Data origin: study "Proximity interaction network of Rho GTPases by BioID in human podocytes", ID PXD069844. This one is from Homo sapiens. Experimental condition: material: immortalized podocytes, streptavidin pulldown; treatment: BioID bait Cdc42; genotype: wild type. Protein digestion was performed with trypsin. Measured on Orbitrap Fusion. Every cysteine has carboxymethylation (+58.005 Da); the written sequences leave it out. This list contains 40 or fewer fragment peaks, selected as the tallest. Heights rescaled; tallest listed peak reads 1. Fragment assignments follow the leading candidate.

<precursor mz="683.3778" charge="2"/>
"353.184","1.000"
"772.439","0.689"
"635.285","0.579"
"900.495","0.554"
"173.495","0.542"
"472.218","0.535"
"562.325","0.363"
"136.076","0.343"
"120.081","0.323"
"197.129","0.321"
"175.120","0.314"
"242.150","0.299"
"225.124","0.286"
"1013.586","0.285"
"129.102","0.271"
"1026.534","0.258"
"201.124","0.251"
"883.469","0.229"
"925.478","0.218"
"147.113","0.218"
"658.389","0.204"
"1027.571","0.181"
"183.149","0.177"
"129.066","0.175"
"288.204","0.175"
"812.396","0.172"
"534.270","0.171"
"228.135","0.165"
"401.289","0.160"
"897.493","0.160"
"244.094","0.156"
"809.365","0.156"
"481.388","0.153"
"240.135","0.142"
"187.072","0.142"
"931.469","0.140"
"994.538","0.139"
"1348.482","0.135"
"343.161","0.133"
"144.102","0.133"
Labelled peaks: 175.120 y1 +R, 288.204 y2 +L, 401.289 y3 +L, 658.389 y5 +QE, 772.439 y6 +N, 900.495 y7 +Q, 1013.586 y8 +L, 225.124 b2 +(pyro)-QL, 353.184 b3 +Q, 883.469 y7-NH3, 197.129 a2, 242.150 int(LQ)
Match: (pyro)-QLQLQNQELLR, probability 99%
Formula: C59H100N18O19; Theoretical neutral mass: 1364.7412 Da; Error: -0.1 ppm; Explained intensity: 41%; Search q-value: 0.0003; Species: Homo sapiens; Stretches of unproven order: Q1-L2, Q7-E8